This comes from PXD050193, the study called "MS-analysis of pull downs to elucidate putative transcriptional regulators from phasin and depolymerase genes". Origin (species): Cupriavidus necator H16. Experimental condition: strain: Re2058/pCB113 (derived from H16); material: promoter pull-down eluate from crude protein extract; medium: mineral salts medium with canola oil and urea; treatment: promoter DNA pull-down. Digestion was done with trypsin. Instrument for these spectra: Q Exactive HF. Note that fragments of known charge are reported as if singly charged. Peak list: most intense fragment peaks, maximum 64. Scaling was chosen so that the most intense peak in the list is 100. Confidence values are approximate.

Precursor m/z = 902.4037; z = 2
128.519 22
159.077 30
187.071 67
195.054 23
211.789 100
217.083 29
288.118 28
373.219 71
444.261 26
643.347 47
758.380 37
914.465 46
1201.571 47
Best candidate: ADADTEGTEGVDGAAAPTR - 0.90
Modifications: none; Formula: C71H114N22O33; Theoretical neutral mass: 1802.7919 Da; Precursor error: +0.5 ppm; Bonds covered: 7 of 18; Measured neutral mass: 1802.793 Da
Marked peaks:
ion	m/z
y3	373.219
y4	444.261
y7	643.347
y8	758.380
y10	914.465
y13	1201.571
b2	187.071
a2	159.077
int(DT)	217.083
int(ADT)	288.118